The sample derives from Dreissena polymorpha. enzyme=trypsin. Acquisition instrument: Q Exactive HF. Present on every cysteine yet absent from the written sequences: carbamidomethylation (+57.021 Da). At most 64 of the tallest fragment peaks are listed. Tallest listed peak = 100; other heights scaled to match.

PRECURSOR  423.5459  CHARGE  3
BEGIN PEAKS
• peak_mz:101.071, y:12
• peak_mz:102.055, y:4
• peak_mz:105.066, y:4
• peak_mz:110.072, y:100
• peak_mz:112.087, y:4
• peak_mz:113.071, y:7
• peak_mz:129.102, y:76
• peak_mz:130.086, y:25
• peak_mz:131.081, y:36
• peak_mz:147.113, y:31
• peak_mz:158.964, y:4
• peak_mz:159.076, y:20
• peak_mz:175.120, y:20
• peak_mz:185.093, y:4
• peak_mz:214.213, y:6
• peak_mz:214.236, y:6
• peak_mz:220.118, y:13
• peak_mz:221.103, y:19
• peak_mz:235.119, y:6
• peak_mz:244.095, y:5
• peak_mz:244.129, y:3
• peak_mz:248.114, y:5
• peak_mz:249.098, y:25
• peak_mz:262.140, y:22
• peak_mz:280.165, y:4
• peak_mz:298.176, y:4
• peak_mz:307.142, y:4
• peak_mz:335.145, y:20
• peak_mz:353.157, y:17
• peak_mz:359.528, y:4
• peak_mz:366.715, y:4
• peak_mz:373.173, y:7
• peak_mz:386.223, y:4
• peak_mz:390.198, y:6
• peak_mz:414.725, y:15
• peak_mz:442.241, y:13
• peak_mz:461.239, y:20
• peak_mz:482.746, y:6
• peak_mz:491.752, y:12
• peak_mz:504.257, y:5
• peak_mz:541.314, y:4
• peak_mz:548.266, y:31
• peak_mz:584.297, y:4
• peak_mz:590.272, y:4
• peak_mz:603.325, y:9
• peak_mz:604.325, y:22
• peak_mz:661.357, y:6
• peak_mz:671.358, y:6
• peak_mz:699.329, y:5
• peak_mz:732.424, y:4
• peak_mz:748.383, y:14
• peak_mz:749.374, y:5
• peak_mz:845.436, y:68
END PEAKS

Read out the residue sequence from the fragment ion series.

The neutral mass calculated from the precursor m/z 423.5459 and charge 3+ is 1267.616 Da.

Start at 19.018 (water plus a proton) and follow the y series from the C-terminus:
y1 147.113: +128.095 = K
y2 262.140: +115.027 = D
y3 390.198: +128.058 = Q
y4 461.239: +71.041 = A
y5 548.266: +87.027 = S
y6 661.357: +113.091 = L/I
y7 748.383: +87.026 = S
y8 845.436: +97.053 = P
Gap from the last y ion to MH+: 423.19 = residues not identified by this step

These singly charged ions give only part of the sequence: (423.19 Da)PSLSAQDK. Mass does not tell L from I, so L stands for either.

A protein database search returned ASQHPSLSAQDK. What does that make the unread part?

423.19: ASQH, 423.187 by calculation
Peptide mass: 1267.616 Da (calculated).

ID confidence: confident
Fragment annotation:
ion	m/z
y1	147.113
y2	262.140
y3	390.198
y4	461.239
y5	548.266
y6	661.357
y7	748.383
y8	845.436
y9^2	491.752
b2	159.076
y1-H2O	129.102
y1-NH3	130.086
y2-H2O	244.129
y3-NH3	373.173
y9-H2O^2	482.746
b6-H2O	590.272
a2	131.081
int PS	185.093
int HP	235.119
int QD	244.095
int PSL-H2O	280.165
int PSL	298.176
int SQH-H2O	335.145
int SQH	353.157
imm. Q	101.071
imm. H	110.072